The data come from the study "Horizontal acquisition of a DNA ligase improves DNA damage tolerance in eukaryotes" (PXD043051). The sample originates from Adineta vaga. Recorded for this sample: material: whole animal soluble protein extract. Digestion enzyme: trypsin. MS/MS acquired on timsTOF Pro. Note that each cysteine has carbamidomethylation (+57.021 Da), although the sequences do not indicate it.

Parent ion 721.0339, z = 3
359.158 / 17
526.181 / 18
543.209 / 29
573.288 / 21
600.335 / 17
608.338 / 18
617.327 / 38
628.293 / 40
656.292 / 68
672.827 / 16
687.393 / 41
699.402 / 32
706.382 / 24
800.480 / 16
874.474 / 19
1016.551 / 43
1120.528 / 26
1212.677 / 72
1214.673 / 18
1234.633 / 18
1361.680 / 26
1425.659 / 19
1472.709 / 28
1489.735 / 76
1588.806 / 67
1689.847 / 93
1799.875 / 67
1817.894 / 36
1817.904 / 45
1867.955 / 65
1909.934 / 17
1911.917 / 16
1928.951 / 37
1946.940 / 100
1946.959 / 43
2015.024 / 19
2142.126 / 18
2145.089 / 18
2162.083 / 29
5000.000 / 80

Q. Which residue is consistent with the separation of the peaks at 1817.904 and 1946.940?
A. Peak-to-peak difference 129.036; matches glutamate (E), residue mass 129.043.

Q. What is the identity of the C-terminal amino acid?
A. Arginine (R).

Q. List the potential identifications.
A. TLEQTVQQLMDEKDLVDR (99%)

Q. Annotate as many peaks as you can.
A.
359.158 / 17 internal EQT
526.181 / 18 unassigned
543.209 / 29 unassigned
573.288 / 21 b5
600.335 / 17 unassigned
608.338 / 18 unassigned
617.327 / 38 y5
628.293 / 40 unassigned
656.292 / 68 unassigned
672.827 / 16 y11-NH3++
687.393 / 41 unassigned
699.402 / 32 unassigned
706.382 / 24 unassigned
800.480 / 16 unassigned
874.474 / 19 y7
1016.551 / 43 unassigned
1120.528 / 26 y9
1212.677 / 72 unassigned
1214.673 / 18 unassigned
1234.633 / 18 unassigned
1361.680 / 26 y11
1425.659 / 19 unassigned
1472.709 / 28 y12-NH3
1489.735 / 76 y12
1588.806 / 67 y13
1689.847 / 93 y14
1799.875 / 67 y15-H2O
1817.894 / 36 unassigned
1817.904 / 45 y15
1867.955 / 65 unassigned
1909.934 / 17 unassigned
1911.917 / 16 unassigned
1928.951 / 37 y16-H2O
1946.940 / 100 y16
1946.959 / 43 unassigned
2015.024 / 19 unassigned
2142.126 / 18 unassigned
2145.089 / 18 unassigned
2162.083 / 29 unassigned
5000.000 / 80 unassigned

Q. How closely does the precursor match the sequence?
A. Against the calculated m/z of 721.0317, the error is +3.1 ppm.